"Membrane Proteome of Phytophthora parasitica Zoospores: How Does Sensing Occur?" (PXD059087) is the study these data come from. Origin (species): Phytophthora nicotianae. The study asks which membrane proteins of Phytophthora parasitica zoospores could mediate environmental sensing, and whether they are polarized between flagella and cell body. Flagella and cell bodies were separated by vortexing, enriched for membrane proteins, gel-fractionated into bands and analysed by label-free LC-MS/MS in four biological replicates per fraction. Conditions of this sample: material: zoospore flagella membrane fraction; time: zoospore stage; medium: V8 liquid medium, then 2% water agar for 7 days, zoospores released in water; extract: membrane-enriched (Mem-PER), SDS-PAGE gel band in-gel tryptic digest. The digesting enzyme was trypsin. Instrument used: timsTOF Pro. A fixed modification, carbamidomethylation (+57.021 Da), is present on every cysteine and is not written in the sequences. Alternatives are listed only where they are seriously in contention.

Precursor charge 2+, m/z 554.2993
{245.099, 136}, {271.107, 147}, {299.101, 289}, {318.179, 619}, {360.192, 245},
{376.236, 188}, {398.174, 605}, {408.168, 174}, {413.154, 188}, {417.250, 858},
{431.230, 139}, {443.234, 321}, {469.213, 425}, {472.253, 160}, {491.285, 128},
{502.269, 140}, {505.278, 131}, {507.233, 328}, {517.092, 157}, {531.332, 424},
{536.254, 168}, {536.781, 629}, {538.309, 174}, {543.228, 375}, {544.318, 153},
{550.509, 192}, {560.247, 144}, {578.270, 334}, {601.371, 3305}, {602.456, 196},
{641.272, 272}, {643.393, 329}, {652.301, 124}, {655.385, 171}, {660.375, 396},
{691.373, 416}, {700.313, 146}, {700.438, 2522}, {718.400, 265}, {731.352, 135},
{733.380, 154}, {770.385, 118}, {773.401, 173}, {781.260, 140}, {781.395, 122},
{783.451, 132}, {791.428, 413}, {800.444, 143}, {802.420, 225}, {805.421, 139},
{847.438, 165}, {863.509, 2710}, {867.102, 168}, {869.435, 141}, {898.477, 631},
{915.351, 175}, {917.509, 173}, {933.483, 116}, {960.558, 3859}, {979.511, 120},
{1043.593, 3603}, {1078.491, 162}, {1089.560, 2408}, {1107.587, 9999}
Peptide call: M[Oxidation]PYVALVGNK
Confidence in the match: 99%
Runners-up: none close
Elemental formula: C50H82N12O14S; Matched intensity: 38%; Backbone bonds with an ion: 8 of 9; Neutral mass: 1106.584 Da
Fragment annotation: 245.099 b2, 318.179 y3, 360.192 internal-PYV, 408.168 b3, 417.250 y4, 431.230 internal-PYVA, 443.234 b4-CH4SO, 507.233 b4, 544.318 internal-PYVAL, 578.270 b5, 601.371 y6, 700.438 y7, 783.451 b8-CH4SO, 847.438 b8, 863.509 y8, 960.558 y9